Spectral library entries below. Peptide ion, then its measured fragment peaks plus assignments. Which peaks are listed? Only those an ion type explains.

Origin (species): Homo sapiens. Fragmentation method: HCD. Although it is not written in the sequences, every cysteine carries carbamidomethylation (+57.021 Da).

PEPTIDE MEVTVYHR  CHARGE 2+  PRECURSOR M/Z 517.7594
675.3602 [999] y5+
261.0914 [877] b2+
774.4288 [848] y6+
233.0964 [659] a2+
475.2434 [499] y3+
574.3123 [411] y4+
175.1197 [390] y1+
903.4722 [228] y7+
201.1243 [134] int. VT
301.1307 [108] int. YH
173.1293 [89] int. VT-CO
110.0722 [88] imm. H
295.1522 [83] y2-NH3+
360.1602 [82] b3+
458.2161 [82] y3-NH3+
183.1134 [64] int. VT-H2O
757.4067 [62] y6-NH3+
885.4617 [62] y7-H2O+
756.4188 [57] y6-H2O+
658.3334 [46] y5-NH3+
158.0928 [41] y1-NH3+
243.0810 [40] b2-H2O+
657.3492 [32] y5-H2O+
273.1362 [31] int. YH-CO
557.2871 [27] y4-NH3+
338.1852 [26] y5++
136.0762 [24] imm. Y
387.7174 [23] y6++
287.6594 [22] y4++
461.2077 [21] b4+
400.1992 [21] int. VYH
501.2516 [20] int. TVYH
ID confidence: 0.99

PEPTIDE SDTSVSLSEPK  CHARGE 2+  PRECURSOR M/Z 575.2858
660.3561 [999] y6+
244.1655 [647] y2+
759.4241 [441] y7+
203.0664 [407] b2+
846.4562 [398] y8+
947.5040 [276] y9+
373.1349 [238] b4-H2O+
460.2400 [193] y4+
175.0714 [170] a2+
304.1138 [154] b3+
573.3256 [140] y5+
355.1960 [123] y3-H2O+
286.1035 [117] b3-H2O+
171.0766 [98] int. TS-H2O
226.1550 [91] y2-H2O+
472.2043 [85] b5-H2O+
189.0872 [82] int. TS
522.7639 [63] y10-H2O++
217.0823 [56] int. DT
465.2511 [52] y9-H2O++
129.1024 [48] y1-H2O+
566.2817 [44] p-H2O++
161.0924 [44] int. TS-CO
373.2075 [41] y3+
147.1131 [40] y1+
828.4482 [34] y8-H2O+
391.1465 [33] b4+
159.1133 [31] int. SV-CO
490.2149 [31] b5+
642.3448 [30] y6-H2O+
187.1080 [29] int. SV
929.4980 [25] y9-H2O+
559.2355 [15] b6-H2O+
ID confidence: 0.99

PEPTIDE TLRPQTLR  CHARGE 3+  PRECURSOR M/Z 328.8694
433.2711 [999] y7-H2O++
376.7292 [805] y6-H2O++
187.1438 [504] a2+
596.3502 [344] b5+
175.1187 [249] y1+
385.7343 [216] y6++
371.2390 [206] b3+
442.2763 [175] y7++
270.1920 [144] y2-H2O+
298.6785 [135] b5++
288.2026 [115] y2+
254.1617 [113] int. RP
614.3617 [102] y5+
578.3421 [58] b5-H2O+
499.2979 [57] y4-H2O+
579.3284 [51] b5-NH3+
158.0923 [50] y1-NH3+
157.1081 [47] y1-H2O+
112.0871 [43] imm. R-NH3
389.2486 [35] y3+
177.1179 [31] b3-H2O++
215.1390 [31] b2+
353.2280 [28] b3-H2O+
197.1278 [28] b2-H2O+
186.1233 [27] b3++
290.1663 [21] b5-NH3++
ID confidence: 0.99